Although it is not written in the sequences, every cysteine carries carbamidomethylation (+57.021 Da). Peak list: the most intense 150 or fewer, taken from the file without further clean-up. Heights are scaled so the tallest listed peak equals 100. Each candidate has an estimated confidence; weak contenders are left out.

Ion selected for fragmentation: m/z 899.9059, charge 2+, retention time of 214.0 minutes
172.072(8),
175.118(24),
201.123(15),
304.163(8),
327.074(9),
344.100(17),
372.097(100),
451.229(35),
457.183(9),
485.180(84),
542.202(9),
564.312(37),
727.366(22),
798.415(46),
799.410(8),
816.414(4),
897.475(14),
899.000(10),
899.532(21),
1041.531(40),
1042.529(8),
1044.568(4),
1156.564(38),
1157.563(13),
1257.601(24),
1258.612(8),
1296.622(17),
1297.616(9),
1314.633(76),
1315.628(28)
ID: CGGN[Ammonia-loss]LGTDGSVAYLFER 0.70; something else 0.30
Ions assigned: 175.118 is y1, 304.163 is y2, 451.229 is y3, 564.312 is y4, 727.366 is y5, 798.415 is y6, 897.475 is y7, 1041.531 is y9, 1156.564 is y10, 1257.601 is y11, 1314.633 is y12, 372.097 is b4, 485.180 is b5, 542.202 is b6, 1296.622 is y12-H2O, 344.100 is a4, 457.183 is a5, 1042.529 is y9 13C, 1157.563 is y10 13C, 1258.612 is y11 13C, 1297.616 is y12-H2O 13C, 1315.628 is y12 13C

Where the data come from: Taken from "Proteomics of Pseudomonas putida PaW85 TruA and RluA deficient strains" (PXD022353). The analysed material came from Pseudomonas putida KT2440. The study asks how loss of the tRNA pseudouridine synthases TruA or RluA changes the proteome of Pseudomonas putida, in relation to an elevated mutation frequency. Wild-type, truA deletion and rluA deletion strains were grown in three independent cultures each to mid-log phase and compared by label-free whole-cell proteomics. Sample conditions: strain: PaW85 (KT2440 isogenic); material: whole cells; genotype: rluA deletion; medium: M9 glucose + casamino acids; time: mid-log phase. Digestion protease: trypsin. The measurements were made on LTQ Orbitrap XL.